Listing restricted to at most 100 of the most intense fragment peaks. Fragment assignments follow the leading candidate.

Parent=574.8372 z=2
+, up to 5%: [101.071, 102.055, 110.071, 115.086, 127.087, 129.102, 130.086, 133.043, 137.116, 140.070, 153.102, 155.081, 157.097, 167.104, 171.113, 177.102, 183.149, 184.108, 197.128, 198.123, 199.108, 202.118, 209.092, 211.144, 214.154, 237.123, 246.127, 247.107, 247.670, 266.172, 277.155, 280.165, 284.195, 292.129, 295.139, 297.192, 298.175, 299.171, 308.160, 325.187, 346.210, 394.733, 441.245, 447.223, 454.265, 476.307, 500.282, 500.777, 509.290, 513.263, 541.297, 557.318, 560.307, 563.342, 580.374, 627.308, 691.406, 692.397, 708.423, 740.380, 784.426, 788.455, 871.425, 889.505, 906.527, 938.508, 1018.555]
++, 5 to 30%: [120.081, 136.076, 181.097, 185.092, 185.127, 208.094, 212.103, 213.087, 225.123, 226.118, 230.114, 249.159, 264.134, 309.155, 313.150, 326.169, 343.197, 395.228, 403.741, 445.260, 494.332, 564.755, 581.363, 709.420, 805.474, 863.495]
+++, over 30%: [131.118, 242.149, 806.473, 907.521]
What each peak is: 102.055: Imm-E; 171.113: int. LG; 185.127: b2; 214.154: a3; 225.123: y2-NH3; 242.149: b3; 325.187: y3-H2O; 326.169: y3-NH3; 343.197: y3; 394.733: b8-H2O++; 395.228: b8-NH3++; 403.741: b8++; 445.260: b9-H2O++; 454.265: b9++; 541.297: b6; 806.473: b8; 889.505: b9-H2O; 907.521: b9
Putative IDs:
* ALGAEVR(+10)VTGR(+10)	weak, 55%
* none of these	weak, 45%

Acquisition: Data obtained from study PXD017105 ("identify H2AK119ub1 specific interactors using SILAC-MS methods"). Species: Homo sapiens. Conditions of this sample: strain: HEK293T; material: nuclear extract pull-down; extract: mononucleosome pull-down, in-gel digest; bait: H2AK119ub1 mononucleosome and unmodified H2A mononucleosome mixed. Digestion was done with trypsin. How were the spectra acquired? On Q Exactive, using HCD.